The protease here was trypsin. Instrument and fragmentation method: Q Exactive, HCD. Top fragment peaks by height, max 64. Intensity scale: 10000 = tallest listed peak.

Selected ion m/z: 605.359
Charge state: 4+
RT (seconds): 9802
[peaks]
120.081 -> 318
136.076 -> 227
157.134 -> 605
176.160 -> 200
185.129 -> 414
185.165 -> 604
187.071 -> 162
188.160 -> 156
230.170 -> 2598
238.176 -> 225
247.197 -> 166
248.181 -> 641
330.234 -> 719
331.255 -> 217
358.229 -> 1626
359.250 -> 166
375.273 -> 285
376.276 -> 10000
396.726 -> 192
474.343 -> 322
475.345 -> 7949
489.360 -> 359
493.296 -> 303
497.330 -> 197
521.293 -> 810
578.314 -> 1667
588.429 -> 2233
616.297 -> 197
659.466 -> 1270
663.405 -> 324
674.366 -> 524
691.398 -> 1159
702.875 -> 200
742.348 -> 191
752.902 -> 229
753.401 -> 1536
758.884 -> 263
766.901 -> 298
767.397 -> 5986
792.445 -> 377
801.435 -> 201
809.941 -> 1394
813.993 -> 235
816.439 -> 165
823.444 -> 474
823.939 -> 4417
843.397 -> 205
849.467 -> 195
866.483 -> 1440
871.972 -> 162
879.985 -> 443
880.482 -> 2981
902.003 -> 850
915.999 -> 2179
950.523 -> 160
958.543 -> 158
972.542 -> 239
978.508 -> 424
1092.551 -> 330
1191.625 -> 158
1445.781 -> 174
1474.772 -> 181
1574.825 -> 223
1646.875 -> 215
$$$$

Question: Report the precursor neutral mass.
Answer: 2417.407 Da, which is the difference m/z − 1.00728 multiplied by 4.

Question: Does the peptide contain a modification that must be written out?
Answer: Yes. To be listed: a TMT 6/10/11-plex tag on the N-terminus and a TMT 6/10/11-plex tag on K18.

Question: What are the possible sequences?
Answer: [TMT6plex]-QYGITGENVRGELLALVK[TMT6plex]
Match confidence: confident
Not ruled out: none in contention

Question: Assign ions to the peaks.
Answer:
- Y immonium, 136.076
- int. LA-CO, 157.134
- int. LA, 185.129
- int. GE, 187.071
- whole tag, 230.170
- y2++, 238.176
- y4++, 330.234
- b1, 358.229
- y1-NH3, 359.250
- y1, 376.276
- y2, 475.345
- a2, 493.296
- b2, 521.293
- b3, 578.314
- y3, 588.429
- y4, 659.466
- a4, 663.405
- b10++, 674.366
- b4, 691.398
- b11++, 702.875
- b12-NH3++, 758.884
- b12++, 767.397
- b5, 792.445
- y13++, 813.993
- b13++, 823.939
- b6, 849.467
- b14-NH3++, 871.972
- b14++, 880.482
- b15++, 915.999
- b16++, 972.542
- b7, 978.508
- b8, 1092.551
- b9, 1191.625
- b13, 1646.875

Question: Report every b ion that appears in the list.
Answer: b1, b2, b3, b4, b5, b6, b7, b8, b9, b10, b11, b12, b13, b14, b15 and b16.

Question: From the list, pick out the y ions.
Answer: y1, y2, y3, y4 and y13.

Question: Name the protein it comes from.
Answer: CDK5 regulatory subunit-associated protein 3 (CDK5RAP3, Q96JB5), residues 167 to 184.

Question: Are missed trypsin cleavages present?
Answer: 1 skipped, after R10.